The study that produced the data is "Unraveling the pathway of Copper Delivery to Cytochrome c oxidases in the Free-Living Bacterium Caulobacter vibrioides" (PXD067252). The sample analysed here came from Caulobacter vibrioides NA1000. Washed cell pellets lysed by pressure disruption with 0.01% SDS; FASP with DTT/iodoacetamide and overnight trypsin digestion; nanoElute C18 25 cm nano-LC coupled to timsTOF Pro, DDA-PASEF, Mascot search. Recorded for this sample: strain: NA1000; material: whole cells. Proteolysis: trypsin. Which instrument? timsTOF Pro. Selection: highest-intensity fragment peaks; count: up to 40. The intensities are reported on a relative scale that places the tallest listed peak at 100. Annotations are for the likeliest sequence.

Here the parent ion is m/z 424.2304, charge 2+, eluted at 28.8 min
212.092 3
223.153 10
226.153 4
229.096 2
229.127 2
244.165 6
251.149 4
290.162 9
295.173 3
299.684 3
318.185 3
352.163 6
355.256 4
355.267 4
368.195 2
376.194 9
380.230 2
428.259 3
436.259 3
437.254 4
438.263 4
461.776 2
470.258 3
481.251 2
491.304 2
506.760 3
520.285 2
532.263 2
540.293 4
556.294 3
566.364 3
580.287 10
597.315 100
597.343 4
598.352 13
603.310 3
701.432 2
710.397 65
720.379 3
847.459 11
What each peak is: y4 540.29; y5 597.32; y6 710.40; b2 251.15; y2-NH3 229.13; y3-NH3 376.19; y5-NH3 580.29; b3-H2O 290.16; a2 223.15; p 847.46; internal GFF 352.16
Proposed sequence: HLGFFAR, probable, 90%
Mods: none | Precursor mass error: -4.5 ppm | Matched intensity: 70% | Bonds covered: 3 of 6 | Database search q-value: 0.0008 | Protein: Phosphoglycerate mutase (CCNA_02152, A0A0H3C9Z2) | Location: 134-140 | Organism: Caulobacter vibrioides | Neutral mass: 846.446 Da | Order not shown by the fragments: F4-R7